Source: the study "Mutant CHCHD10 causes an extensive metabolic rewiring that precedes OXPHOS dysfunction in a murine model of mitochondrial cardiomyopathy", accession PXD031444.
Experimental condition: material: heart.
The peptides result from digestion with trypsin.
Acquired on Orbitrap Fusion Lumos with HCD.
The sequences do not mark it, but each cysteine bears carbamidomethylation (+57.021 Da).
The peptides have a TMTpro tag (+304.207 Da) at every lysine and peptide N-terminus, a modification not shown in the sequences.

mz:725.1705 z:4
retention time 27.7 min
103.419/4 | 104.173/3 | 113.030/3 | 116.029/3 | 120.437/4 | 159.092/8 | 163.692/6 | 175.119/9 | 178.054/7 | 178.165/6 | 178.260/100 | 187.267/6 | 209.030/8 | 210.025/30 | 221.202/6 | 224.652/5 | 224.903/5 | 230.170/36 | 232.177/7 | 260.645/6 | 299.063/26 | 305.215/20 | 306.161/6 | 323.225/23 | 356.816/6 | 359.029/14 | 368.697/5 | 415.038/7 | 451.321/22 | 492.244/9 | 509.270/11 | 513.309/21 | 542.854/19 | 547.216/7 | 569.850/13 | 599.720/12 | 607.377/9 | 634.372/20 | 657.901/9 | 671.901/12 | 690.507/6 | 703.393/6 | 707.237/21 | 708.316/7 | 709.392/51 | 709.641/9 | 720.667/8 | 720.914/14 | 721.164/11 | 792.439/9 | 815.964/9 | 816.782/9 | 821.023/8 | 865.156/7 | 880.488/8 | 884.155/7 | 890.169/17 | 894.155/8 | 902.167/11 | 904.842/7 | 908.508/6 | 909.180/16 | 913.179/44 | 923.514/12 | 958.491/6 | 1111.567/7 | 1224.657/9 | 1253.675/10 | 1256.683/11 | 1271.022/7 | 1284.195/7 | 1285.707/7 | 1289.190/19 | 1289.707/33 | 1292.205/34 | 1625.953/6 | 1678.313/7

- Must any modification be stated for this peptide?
  None to report.

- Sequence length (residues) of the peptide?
  14 residues.

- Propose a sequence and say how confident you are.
  CKQLESTQTESNKK
Assignment confidence: almost certain
Not ruled out: nothing close

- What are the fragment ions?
  451.321: y1; 542.854: y4²⁺; 607.377: y5²⁺; 657.901: y6²⁺; 815.964: y9²⁺; 880.488: y10²⁺; 513.309: b3²⁺; 569.850: b4²⁺; 634.372: b5²⁺; 792.439: b8²⁺; 720.667: parent-H2O⁴⁺; 720.914: parent-NH3⁴⁺; 305.215: cleaved tag; 721.164: parent-NH3⁴⁺ isotope

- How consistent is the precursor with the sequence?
  The calculated m/z equals 725.1681; accordingly, the error equals +3.3 ppm.